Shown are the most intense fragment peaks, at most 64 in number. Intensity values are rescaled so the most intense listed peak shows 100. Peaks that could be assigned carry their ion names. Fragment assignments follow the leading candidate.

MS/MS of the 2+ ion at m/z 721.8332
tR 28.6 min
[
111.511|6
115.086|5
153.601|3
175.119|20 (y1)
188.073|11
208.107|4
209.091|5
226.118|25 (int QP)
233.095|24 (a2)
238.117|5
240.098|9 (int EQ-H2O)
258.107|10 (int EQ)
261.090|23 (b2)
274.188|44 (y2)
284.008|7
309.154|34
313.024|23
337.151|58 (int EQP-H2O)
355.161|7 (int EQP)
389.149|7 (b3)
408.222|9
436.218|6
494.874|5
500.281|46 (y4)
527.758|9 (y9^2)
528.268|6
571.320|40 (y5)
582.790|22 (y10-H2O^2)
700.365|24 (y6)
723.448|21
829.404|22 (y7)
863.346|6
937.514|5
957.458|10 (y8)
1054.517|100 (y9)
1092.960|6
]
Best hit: MEQPQEEAPEVR [very high, 99%]
Modifications: none
Calculated mass: 1441.6507 Da
Precursor error: +0.8 ppm
From protein: Peroxisome proliferator-activated receptor delta (PPARD, Q03181)
Residues whose order the peaks leave open: M1-E2, P9-E10

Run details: The sample was taken from Homo sapiens. The enzyme used for digestion was trypsin. Fragment ions were generated by HCD.